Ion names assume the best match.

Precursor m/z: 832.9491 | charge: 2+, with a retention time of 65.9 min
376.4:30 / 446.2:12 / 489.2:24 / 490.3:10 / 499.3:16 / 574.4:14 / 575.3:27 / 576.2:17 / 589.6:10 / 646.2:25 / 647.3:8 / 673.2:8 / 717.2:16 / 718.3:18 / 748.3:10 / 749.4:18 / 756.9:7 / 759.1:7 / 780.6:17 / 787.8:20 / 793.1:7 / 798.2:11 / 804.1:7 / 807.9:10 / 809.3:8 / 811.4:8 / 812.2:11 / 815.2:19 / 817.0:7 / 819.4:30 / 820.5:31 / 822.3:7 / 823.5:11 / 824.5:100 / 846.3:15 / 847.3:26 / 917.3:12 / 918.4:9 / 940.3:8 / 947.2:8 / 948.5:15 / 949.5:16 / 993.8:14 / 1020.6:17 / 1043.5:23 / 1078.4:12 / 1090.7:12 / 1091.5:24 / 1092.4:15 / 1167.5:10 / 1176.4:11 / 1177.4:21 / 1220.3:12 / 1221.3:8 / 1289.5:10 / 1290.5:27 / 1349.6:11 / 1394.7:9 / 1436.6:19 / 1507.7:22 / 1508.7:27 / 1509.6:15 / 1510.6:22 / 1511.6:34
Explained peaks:
  376.4 y1 +K[+229.1629]
  489.2 y2 +L
  748.3 y4 +C[+57.0215]V
  819.4 y5 +A
  948.5 y6 +E
  1090.7 y8 +AA
  446.2 b2 +[+229.1629]-SE
  575.3 b3 +E
  646.2 b4 +A
  717.2 b5 +A
  846.3 b6 +E
  917.3 b7 +A
  1176.4 b9 +C[+57.0215]V
  1289.5 b10 +L
  490.3 y2 13C
  647.3 b4 13C
  918.4 b7 13C
Peptide call: [+229.1629]-SEEAAEAC[+57.0215]VLK[+229.1629] [99%]
PTMs: a TMT 6/10/11-plex tag on the N-terminus, carbamidomethylation on C8 and a TMT 6/10/11-plex tag on K11; Calculated monoisotopic mass: 1663.8857 Da; Precursor mass error: -1.2 ppm; Matched intensity: 26%; Bond coverage: 8 of 10; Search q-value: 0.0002; Protein match: Peroxisomal ATPase PEX1 (Pex1, Q5BL07); Protein's organism: Mus musculus; Order not fixed by the main ion series: S1-E2, C8-V9

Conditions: Sample species: Mus musculus. Enzymatic digestion was performed using trypsin. Fragmentation used: CID. Fragment masses are of low resolution, good to about 0.5 m/z.